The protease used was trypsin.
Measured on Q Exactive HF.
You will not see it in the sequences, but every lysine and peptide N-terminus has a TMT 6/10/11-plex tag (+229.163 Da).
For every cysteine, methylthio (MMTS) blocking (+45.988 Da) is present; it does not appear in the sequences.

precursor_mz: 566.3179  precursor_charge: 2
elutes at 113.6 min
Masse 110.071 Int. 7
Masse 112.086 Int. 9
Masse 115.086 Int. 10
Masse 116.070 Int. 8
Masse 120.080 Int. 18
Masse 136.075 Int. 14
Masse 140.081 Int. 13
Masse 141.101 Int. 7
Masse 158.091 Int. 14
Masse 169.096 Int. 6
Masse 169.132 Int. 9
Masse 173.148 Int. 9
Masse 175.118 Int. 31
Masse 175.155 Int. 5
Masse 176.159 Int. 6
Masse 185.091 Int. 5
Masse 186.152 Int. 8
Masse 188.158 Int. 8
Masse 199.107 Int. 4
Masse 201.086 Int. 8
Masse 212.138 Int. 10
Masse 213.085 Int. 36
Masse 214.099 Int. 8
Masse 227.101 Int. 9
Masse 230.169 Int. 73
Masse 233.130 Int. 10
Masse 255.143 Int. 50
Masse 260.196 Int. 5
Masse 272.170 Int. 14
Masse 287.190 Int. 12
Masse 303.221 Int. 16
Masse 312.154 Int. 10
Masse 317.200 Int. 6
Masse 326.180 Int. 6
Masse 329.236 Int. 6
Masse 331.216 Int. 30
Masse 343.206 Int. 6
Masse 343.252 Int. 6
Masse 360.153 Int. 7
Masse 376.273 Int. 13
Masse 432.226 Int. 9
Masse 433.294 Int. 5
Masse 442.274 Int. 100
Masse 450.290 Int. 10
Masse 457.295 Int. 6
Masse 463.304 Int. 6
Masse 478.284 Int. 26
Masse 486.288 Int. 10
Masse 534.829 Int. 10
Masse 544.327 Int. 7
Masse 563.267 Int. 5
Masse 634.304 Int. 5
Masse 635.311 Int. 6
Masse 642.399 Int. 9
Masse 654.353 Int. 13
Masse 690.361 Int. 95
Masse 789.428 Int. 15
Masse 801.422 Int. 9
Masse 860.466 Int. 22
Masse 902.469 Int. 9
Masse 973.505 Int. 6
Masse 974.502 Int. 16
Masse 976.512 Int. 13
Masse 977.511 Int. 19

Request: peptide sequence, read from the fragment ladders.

The precursor appears at m/z 566.3179 with charge 2+; its neutral mass is 1130.621 Da.

We read the y series from the C-terminus, starting from water plus a proton (19.018):
y1 175.118: +156.100 = R
y2 272.170: +97.052 = P
y3 343.206: +71.036 = A
y4 442.274: +99.068 = V
y6 654.353: +212.079 = a gap that may be D + P (this step gives no order)
y7 801.422: +147.069 = F
From the final y ion to the whole peptide (MH+): 330.21 = T with the terminal +229.16

b series | from N-terminus | start H+ (1.007):
b1 331.216: +330.209 = T with the terminal +229.16
b2 478.284: +147.068 = F
b4 690.361: +212.077 = a gap that may be D + P (this step gives no order)
b5 789.428: +99.067 = V
b6 860.466: +71.038 = A
Going from the last b ion to the whole peptide (MH+ minus water): 253.15 = a gap that may be P + R (this step gives no order)

Result: TF[gap 212.077]VAPR, incomplete where a mass is shown.

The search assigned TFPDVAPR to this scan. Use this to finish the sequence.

- PD: calculated 212.080, observed 212.077
The peptide's calculated mass is 1130.629 Da.

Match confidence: near certain
Peaks accounted for:
immonium R-NH3: 112.086
immonium F: 120.080
int(AP-CO): 141.101
y(1)-NH3: 158.091
int(AP): 169.096
y(1): 175.118
int(PD-CO): 185.091
int(PD): 213.085
tag ion: 230.169
y(2)-NH3: 255.143
y(2): 272.170
a(1): 303.221
int(PDV): 312.154
y(3)-NH3: 326.180
b(1): 331.216
y(3): 343.206
int(FPD): 360.153
y(4): 442.274
a(2): 450.290
b(2): 478.284
y(6): 654.353
b(4): 690.361
b(5): 789.428
y(7): 801.422
b(6): 860.466